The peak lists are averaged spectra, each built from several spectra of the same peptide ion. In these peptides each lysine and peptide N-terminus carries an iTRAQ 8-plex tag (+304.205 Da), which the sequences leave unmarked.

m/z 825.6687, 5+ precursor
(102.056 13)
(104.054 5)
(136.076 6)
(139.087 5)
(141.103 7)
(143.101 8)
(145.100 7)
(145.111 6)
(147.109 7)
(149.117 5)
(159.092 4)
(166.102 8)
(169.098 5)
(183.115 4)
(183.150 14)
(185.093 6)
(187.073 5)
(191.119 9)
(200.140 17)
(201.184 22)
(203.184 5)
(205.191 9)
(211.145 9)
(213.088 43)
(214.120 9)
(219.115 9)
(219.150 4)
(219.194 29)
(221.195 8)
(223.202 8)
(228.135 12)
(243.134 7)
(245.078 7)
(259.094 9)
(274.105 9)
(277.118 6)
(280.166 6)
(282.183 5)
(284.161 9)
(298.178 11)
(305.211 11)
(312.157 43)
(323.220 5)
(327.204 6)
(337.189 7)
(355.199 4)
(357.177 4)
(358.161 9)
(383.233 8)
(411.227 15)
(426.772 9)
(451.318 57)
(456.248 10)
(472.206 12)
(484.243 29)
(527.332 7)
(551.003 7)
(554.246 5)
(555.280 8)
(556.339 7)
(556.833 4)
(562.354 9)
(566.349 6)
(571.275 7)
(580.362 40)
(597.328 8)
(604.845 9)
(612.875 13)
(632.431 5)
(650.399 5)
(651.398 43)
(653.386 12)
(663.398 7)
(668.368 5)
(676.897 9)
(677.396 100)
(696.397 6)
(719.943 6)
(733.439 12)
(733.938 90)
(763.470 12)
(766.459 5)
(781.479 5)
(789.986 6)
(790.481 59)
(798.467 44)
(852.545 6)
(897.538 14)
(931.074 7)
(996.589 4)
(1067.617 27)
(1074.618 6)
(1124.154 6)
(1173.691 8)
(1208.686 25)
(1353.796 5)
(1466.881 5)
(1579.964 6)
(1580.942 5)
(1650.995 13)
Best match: KDTGTIEIIAPLSGEIVNIEDVPDVVFAEK
Match probability: 0.99
Not ruled out: none close
Monoisotopic mass: 4123.3072 Da
Intensity explained: 75%
Protein match: PTS system glucose-specific EIIA component (crr, P69783)
Organism: Escherichia coli
Order taken from the database: K1-D2, T3-T5, P11-L12, S13-E15, N18-V22, P23-V25
Ion assignments: 102.06 is imm(E), 141.10 is int(AP-CO), 169.10 is int(AP), 183.15 is int(PL-CO), 185.09 is int(PD-CO), 187.07 is int(GE), 191.12 is int(FA-CO), 200.14 is int(NI-CO), 211.15 is int(PL), 213.09 is int(PD), 214.12 is int(VN), 219.12 is int(FA), 228.14 is int(NI), 243.13 is int(IE), 245.08 is int(ED), 274.11 is int(DTG), 280.17 is int(PLS-H2O), 282.18 is int(IAP), 298.18 is int(PLS), 305.21 is tag ion, 312.16 is int(DVP), 327.20 is int(IVN), 355.20 is int(PLSG), 357.18 is int(NIE), 358.16 is int(IED), 411.23 is int(VPDV), 426.77 is b(2)++, 451.32 is y(1), 456.25 is int(EIVN), 472.21 is int(NIED), 484.24 is int(PLSGE), 556.34 is b(5)++, 556.83 is b(5)++ 13C, 562.35 is y(2)-H2O, 580.36 is y(2), 597.33 is int(PLSGEI), 604.85 is y(8)++, 612.88 is b(6)++, 651.40 is y(3), 677.40 is b(7)++, 733.94 is b(8)++, 781.48 is b(9)-H2O++, 790.48 is b(9)++, 798.47 is y(4), 852.55 is b(2), 897.54 is y(5), 931.07 is b(12)++, 1067.62 is b(15)++, 1124.15 is b(16)++, 1173.69 is b(17)++, 1208.69 is y(8), 1353.80 is b(7), 1466.88 is b(8), 1579.96 is b(9), 1580.94 is b(9) 13C, 1651.00 is b(10)

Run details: Sample source (organism): Escherichia coli. Fragmentation technique: HCD.